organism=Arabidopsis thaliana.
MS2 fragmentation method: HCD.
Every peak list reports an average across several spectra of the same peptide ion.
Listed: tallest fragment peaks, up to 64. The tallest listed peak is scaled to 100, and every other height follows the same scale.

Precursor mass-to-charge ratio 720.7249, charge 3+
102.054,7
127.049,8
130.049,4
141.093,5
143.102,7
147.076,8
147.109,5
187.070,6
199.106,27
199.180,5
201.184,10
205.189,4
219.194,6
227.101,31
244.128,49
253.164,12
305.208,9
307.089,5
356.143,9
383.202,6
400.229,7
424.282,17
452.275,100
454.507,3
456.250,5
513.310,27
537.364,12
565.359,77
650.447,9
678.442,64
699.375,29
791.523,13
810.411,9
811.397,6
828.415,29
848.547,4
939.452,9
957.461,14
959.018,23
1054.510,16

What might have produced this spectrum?
1. (+304.21)-FILIGSGNPEEGELRPQ [secure]

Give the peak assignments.
147.076 (y1); 244.128 (y2); 400.229 (y3); 513.310 (y4); 699.375 (y6); 828.415 (y7); 957.461 (y8); 1054.510 (y9); 452.275 (b1); 565.359 (b2); 678.442 (b3); 791.523 (b4); 848.547 (b5); 959.018 (b15++); 130.049 (y1-NH3); 227.101 (y2-NH3); 383.202 (y3-NH3); 810.411 (y7-H2O); 811.397 (y7-NH3); 939.452 (y8-H2O); 424.282 (a1); 537.364 (a2); 650.447 (a3); 187.070 (int(EG)); 356.143 (int(PEE)); 456.250 (int(GELR)); 102.054 (imm. E); 305.208 (tag ion)

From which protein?
Magnesium-chelatase subunit ChlI-1, chloroplastic (CHLI1, P16127), residues 262 to 278 (not unique: other genes encoding it, 1).